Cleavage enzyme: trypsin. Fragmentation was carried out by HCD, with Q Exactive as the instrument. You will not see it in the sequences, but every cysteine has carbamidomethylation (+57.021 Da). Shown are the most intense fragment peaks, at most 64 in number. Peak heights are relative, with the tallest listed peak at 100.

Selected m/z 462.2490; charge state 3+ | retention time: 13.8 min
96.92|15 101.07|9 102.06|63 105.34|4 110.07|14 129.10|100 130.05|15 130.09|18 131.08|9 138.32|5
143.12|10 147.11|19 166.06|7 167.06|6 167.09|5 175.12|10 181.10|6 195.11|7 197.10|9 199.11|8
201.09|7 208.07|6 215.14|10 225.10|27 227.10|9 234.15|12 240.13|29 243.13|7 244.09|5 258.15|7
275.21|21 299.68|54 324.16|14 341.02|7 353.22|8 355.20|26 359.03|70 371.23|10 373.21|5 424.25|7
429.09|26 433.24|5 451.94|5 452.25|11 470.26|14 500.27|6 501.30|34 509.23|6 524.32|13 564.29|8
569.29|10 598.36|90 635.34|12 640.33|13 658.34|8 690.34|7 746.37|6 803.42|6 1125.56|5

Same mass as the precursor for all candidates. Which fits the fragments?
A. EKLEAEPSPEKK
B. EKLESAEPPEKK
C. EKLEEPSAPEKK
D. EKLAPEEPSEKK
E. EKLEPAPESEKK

EKLESAEPPEKK, option B. In terms of matched b and y ions, the counts are 7 for A, 9 for B, 7 for C, 5 for D and 6 for E.

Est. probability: 99%
Peak annotations:
- a1, 102.06
- y1-18, 129.10
- y1-17, 130.09
- y1, 147.11
- internal PP, 195.11
- internal EP-28, 199.11
- internal AE, 201.09
- internal LE-28, 215.14
- internal EP, 227.10
- b2-18, 240.13
- internal LE, 243.13
- b2, 258.15
- y2, 275.21
- y5^2+, 299.68
- b3-18, 353.22
- y6-18^2+, 355.20
- b3, 371.23
- internal PPEK, 452.25
- b4, 500.27
- y4, 501.30
- b5-18, 569.29
- y5, 598.36
- b6-18, 640.33
- b6, 658.34